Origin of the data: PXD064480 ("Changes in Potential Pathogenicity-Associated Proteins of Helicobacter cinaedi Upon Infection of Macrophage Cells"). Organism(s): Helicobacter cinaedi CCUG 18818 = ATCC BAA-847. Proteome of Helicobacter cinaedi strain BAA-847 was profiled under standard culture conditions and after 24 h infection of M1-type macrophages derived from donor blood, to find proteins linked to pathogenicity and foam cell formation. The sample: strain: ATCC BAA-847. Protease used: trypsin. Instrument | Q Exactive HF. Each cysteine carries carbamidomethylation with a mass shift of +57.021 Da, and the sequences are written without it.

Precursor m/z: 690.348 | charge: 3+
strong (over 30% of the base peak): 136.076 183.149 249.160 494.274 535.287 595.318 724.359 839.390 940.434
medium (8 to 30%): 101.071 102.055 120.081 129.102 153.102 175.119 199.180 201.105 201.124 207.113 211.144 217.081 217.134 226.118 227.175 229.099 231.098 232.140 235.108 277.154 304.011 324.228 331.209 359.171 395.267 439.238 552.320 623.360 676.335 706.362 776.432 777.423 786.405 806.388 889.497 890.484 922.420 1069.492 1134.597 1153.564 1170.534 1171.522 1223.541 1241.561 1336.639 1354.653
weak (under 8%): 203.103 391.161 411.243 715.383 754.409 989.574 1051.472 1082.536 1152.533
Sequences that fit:
#1 LYPMPILATETDETYVGR [0.99]
PTMs: none | Elemental formula: C93H145N21O30S | Intensity explained: 68% | Bond coverage: 12 of 17 | Order not shown by the fragments: L1-Y2, P3-I6, T9-E10
Annotated peaks: 136.076 -> Y immonium | 249.160 -> a2+ | 940.434 -> y8+ | 595.318 -> y5+ | 724.359 -> y6+ | 839.390 -> y7+ | 183.149 -> int. PI-CO | 494.274 -> y4+ | 211.144 -> int. PI | 232.140 -> y2+ | 229.099 -> int. PM | 201.105 -> int. PM-CO | 324.228 -> int. PIL | 439.238 -> int. PMPI | 331.209 -> y3+ | 277.154 -> b2+ | 1170.534 -> y10+ | 552.320 -> int. PMPIL | 1241.561 -> y11+ | 623.360 -> int. PMPILA | 1354.653 -> y12+ | 199.180 -> int. IL-CO | 395.267 -> int. PILA | 227.175 -> int. IL | 1336.639 -> y12-H2O+ | 217.081 -> int. TD | 175.119 -> y1+ | 1223.541 -> y11-H2O+ | 231.098 -> int. TE | 922.420 -> y8-H2O+ | 102.055 -> E immonium | 1051.472 -> y9-H2O+ | 715.383 -> b6+ | 203.103 -> int. TE-CO